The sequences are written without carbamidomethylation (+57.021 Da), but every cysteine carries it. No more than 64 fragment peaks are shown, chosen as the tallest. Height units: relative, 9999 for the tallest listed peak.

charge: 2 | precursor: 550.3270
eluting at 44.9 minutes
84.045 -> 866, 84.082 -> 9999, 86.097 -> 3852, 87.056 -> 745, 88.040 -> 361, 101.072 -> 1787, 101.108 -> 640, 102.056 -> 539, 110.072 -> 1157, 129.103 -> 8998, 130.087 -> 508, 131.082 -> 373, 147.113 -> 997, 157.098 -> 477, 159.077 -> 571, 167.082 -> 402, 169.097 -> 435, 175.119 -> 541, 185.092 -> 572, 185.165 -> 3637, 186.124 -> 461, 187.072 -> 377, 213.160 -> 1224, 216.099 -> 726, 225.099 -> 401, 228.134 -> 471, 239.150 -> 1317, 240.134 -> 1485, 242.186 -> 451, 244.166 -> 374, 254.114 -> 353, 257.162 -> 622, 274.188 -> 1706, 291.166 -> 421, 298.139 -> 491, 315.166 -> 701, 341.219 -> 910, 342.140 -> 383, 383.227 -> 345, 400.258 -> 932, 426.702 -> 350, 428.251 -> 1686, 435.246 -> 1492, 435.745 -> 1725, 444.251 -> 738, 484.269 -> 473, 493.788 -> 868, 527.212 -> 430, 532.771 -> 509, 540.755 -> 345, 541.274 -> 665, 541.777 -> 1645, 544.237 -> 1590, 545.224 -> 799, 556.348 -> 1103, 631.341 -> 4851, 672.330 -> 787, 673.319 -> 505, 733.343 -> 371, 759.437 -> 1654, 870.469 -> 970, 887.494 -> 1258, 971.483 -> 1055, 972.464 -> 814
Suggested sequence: LVQKPTAAGSK
Estimated probability: 99%
PTMs: none | Chemical formula: C48H86N14O15 | Calculated mass: 1098.6397 Da | Backbone bonds with an ion: 6 of 10 | Precursor neutral mass: 1098.639 Da | Residues the ladder does not order: P5-A8, G9-S10
Assignments: {"84.082": "K-NH3 immonium", "129.103": "y1-H2O", "631.341": "y7", "86.097": "L/I immonium", "185.165": "a2", "101.072": "Q immonium", "759.437": "y8", "435.246": "y9-H2O(2+)", "887.494": "y9", "213.160": "b2", "147.113": "y1", "870.469": "y9-NH3", "341.219": "b3", "493.788": "y10(2+)", "84.045": "Q-NH3 immonium", "444.251": "y9(2+)", "216.099": "int AGS", "101.108": "K immonium", "130.087": "y1-NH3", "291.166": "y3"}

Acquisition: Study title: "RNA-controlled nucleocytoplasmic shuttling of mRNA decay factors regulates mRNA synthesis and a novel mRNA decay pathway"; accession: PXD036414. Sample: Saccharomyces cerevisiae. The sample: treatment: anti-FLAG pull-down (bait Xrn1-FLAG); extract: SDS-PAGE in-gel tryptic digest. The peptides result from digestion with trypsin. Instrument used: Q Exactive. Fragmentation used: HCD.